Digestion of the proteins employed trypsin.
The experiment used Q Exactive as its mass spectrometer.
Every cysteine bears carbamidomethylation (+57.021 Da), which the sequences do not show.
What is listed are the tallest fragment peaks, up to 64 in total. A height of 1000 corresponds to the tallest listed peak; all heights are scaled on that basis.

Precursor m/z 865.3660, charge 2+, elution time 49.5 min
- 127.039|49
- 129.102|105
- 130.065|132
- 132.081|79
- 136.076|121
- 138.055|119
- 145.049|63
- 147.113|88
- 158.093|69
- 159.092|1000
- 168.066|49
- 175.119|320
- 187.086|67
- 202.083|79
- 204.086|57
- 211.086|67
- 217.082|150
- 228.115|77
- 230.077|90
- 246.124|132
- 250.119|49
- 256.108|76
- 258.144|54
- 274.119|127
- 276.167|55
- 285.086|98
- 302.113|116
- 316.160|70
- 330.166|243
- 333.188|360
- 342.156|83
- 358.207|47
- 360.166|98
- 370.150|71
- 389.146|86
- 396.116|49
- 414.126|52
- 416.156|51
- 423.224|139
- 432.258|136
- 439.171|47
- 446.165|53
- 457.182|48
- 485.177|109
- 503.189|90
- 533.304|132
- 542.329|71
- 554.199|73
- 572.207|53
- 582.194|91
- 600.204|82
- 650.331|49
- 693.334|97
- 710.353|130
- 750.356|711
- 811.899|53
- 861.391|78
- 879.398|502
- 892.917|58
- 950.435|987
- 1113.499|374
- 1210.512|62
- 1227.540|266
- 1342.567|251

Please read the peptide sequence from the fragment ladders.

Converting the precursor at m/z 865.3660 (2+) to neutral mass gives 1728.717 Da.

y series | from C-terminus | start H2O + H+ (19.018):
y1 175.119: +156.101 = R
y2 276.167: +101.048 = T
y3 333.188: +57.021 = G
y4 432.258: +99.070 = V
y5 533.304: +101.046 = T
y6 693.334: +160.030 = C(+57.02)
y7 750.356: +57.022 = G
y8 879.398: +129.042 = E
y9 950.435: +71.037 = A
y10 1113.499: +163.064 = Y
y11 1227.540: +114.041 = N
y12 1342.567: +115.027 = D
From the last y ion to the intact peptide (MH+): 387.16 = an unread stretch

b series from the N-terminal end, starting value H+ (1.007):
b ion 202.083: +201.076 = maybe N + S; order not shown
b ion 503.189: +301.106 = maybe D + W; order not shown

Across the two ladders, b 202.083 to the complement of y 1342.567: 186.08 = W

Result: [gap 201.076]WDNYAEGCTVGTR, incomplete where a mass is shown.

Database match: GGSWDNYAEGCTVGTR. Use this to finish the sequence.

- GGS: calculated 201.075, observed 201.076
The whole peptide comes to 1728.716 Da, against 1728.717 measured.

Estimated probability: 99%
Peak annotations:
imm Y 136.076
y1-NH3 158.093
imm W 159.092
y1 175.119
b3 202.083
DN internal 230.077
SW-CO internal 246.124
SW-H2O internal 256.108
TVG internal 258.144
SW internal 274.119
y2 276.167
WD internal 302.113
y3-NH3 316.160
y3 333.188
b4-H2O 370.150
SWD internal 389.146
WDN internal 416.156
y4 432.258
GSWD internal 446.165
b5-H2O 485.177
b5 503.189
y5 533.304
b6-NH3 600.204
y6 693.334
y7 750.356
y8-H2O 861.391
y8 879.398
y9 950.435
y10 1113.499
y11-NH3 1210.512
y11 1227.540
y12 1342.567